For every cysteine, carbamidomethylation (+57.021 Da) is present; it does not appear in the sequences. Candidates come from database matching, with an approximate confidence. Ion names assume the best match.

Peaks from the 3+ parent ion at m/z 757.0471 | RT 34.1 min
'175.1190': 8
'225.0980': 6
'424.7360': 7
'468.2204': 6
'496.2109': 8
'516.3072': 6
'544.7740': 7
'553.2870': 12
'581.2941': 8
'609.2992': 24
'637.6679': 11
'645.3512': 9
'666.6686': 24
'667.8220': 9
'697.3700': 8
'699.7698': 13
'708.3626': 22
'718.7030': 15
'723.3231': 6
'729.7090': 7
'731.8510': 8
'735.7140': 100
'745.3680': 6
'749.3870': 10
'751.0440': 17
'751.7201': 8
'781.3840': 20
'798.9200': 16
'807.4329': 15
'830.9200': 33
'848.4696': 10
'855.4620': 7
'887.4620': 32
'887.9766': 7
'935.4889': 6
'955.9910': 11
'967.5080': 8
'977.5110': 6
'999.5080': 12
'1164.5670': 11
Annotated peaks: 175.1190 y(1) +R, 848.4696 y(7), 424.7360 y(7)(2+), 977.5110 y(8) +E, 553.2870 y(9)(2+) +Q, 667.8220 y(11)(2+) +ND, 731.8510 y(12)(2+) +Q, 781.3840 y(13)(2+) +V, 830.9200 y(14)(2+) +V, 887.4620 y(15)(2+) +L, 955.9910 y(16)(2+) +H, 999.5080 y(17)(2+) +S, 718.7030 y(19)(3+) +GV, 496.2109 b(5), 609.2992 b(6) +L, 708.3626 b(7) +V, 807.4329 b(8) +V, 935.4889 b(9) +Q, 1164.5670 b(11) +ND, 544.7740 y(9)-NH3(2+), 749.3870 y(13)-CH4SO(2+), 798.9200 y(14)-CH4SO(2+), 855.4620 y(15)-CH4SO(2+), 967.5080 y(17)-CH4SO(2+), 468.2204 a(5), 735.7140 p-CH4SO(3+), 751.0440 p-H2O(3+), 225.0980 int(SH)
Candidate sequences:
1) N[+0.9840]GVSHLVVQNDQEGM[+15.9949]KEVLR (prob. 98%)
Mods: deamidation on N1 and oxidation on M15 | Elemental formula: C94H157N29O34S | Theoretical neutral mass: 2268.1168 Da | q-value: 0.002 | Taxon: Toxoplasma gondii | Measured neutral mass: 2268.119 Da | Residues whose order the peaks leave open: G2-V3, N10-D11, G14-L19

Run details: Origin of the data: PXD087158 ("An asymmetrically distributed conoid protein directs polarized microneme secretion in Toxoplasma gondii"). The analysed material came from Toxoplasma gondii ME49. Recorded for this sample: extract: streptavidin enrichment of biotinylated proteins, in-gel tryptic digest. Protein cleavage by trypsin.